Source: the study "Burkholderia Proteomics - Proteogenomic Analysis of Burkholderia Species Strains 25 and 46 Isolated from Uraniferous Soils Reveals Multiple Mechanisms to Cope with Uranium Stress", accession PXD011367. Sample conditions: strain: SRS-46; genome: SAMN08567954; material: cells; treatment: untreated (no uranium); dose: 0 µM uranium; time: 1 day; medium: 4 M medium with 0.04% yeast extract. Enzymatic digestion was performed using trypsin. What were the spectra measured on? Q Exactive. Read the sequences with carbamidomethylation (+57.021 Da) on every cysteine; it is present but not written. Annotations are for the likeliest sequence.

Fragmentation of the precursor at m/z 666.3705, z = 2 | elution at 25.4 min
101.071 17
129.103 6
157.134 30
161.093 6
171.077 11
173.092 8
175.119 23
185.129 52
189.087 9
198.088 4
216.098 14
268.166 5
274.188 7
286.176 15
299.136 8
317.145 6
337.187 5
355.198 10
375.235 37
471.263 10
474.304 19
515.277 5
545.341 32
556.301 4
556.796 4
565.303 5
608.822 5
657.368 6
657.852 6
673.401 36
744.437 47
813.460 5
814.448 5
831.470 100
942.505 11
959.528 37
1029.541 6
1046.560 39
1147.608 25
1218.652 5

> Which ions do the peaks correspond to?
831.470 y8
185.129 b2
744.437 y7
1046.560 y10
959.528 y9
375.235 y3
673.401 y6
545.341 y5
157.134 a2
1147.608 y11
175.119 y1
474.304 y4
101.071 Imm-Q
286.176 b3
216.098 internal-SQ
942.505 y9-NH3
171.077 internal-TS-H2O
471.263 y9-H2O++
355.198 b4-H2O
189.087 internal-TS
173.092 internal-AT
299.136 internal-TSQ-H2O
274.188 y2
161.093 internal-TS-CO
657.852 prec-NH3++
1029.541 y10-NH3
657.368 prec-H2O++
317.145 internal-TSQ
268.166 b3-H2O
565.303 y11-H2O++
814.448 y8-NH3
1218.652 y12
813.460 y8-H2O
198.088 internal-SQ-H2O

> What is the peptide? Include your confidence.
LATSQSAQAVTVR [0.99]

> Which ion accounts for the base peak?
m/z 831.470 is y8: the last 8 residues (SAQAVTVR), charge 1+.

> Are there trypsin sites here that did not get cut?
It has none.